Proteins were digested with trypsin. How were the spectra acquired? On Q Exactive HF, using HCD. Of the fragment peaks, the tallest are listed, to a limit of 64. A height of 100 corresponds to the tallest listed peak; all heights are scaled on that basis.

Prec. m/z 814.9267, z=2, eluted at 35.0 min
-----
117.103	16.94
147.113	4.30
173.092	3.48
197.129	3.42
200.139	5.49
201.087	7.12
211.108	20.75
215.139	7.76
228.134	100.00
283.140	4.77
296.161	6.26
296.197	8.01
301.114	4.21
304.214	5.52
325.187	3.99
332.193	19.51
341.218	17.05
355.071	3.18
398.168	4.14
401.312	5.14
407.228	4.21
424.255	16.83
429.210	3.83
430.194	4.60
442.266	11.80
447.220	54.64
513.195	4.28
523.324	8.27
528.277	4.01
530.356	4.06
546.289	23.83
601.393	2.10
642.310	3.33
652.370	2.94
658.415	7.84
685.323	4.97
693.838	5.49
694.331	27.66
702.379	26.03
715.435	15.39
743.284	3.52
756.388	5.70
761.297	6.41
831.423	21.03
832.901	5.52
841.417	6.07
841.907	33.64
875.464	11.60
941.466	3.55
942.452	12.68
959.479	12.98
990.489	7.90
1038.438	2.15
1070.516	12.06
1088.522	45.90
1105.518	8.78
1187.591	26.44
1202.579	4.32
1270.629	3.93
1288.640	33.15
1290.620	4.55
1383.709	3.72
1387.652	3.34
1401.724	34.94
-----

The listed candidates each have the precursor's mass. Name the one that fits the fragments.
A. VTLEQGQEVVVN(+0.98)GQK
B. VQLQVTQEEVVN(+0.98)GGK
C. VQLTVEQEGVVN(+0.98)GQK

C
Matching the b and y ions to the spectrum gives 5 for A, 5 for B and 14 for C.

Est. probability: 0.99
Peak labels: 147.113 y1 +K, 332.193 y3 +GQ, 447.220 y4 +N(+0.98), 546.289 y5 +V, 702.379 y7 +GV, 831.423 y8 +E, 959.479 y9 +Q, 1088.522 y10 +E, 1187.591 y11 +V, 1288.640 y12 +T, 1401.724 y13 +L, 228.134 b2 +VQ, 341.218 b3 +L, 442.266 b4 +T, 429.210 y4-18, 430.194 y4-17, 941.466 y9-18, 942.452 y9-17, 1070.516 y10-18, 1270.629 y12-18, 1383.709 y13-18, 756.388 y14-18^2, 211.108 b2-17, 424.255 b4-18, 523.324 b5-18, 652.370 b6-18, 200.139 a2, 197.129 internal LT-18, 215.139 internal LT, 301.114 internal N(+0.98)GQ